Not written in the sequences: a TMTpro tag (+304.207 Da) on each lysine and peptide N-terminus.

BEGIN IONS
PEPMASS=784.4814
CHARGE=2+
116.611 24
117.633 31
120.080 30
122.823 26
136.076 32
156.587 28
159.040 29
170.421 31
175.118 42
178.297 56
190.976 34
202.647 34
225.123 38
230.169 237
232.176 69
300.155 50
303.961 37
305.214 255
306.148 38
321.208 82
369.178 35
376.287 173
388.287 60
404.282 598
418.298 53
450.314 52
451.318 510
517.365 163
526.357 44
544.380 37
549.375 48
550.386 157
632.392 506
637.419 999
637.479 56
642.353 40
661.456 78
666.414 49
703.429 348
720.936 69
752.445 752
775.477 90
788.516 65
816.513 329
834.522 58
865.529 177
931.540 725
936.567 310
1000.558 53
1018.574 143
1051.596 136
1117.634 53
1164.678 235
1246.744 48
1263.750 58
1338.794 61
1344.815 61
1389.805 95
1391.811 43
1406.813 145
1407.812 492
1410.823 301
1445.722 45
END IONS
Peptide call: VLDALN(deam)SVK
P(correct): 0.99
Molecular formula: C58[13C]14H124N12[15N]4O21 | Calculated monoisotopic mass: 1566.9478 Da | Precursor mass error: +0.3 ppm | Backbone bonds with an ion: 8 of 8 | Protein match: Carbonic anhydrase 1 (Ca1, P13634) | Protein positions: 161-169 | Protein's organism: Mus musculus
Peak identities: 300.155 -> internal-LDA; 305.214 -> whole tag; 376.287 -> a1; 404.282 -> b1; 451.318 -> y1; 517.365 -> b2; 550.386 -> y2; 632.392 -> b3; 637.419 -> y3; 703.429 -> b4; 752.445 -> y4; 775.477 -> parent-H2O^2; 788.516 -> a5; 816.513 -> b5; 865.529 -> y5; 931.540 -> b6; 936.567 -> y6; 1000.558 -> b7-H2O; 1018.574 -> b7; 1051.596 -> y7; 1117.634 -> b8; 1164.678 -> y8

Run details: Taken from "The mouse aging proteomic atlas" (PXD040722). Source organism: Mus musculus. The sample: strain: C57BL/6J; genotype: wild type; mixed in run: ages 6, 15, 24 and 30 months. The enzyme used for digestion was trypsin. Acquired on Orbitrap Fusion Lumos.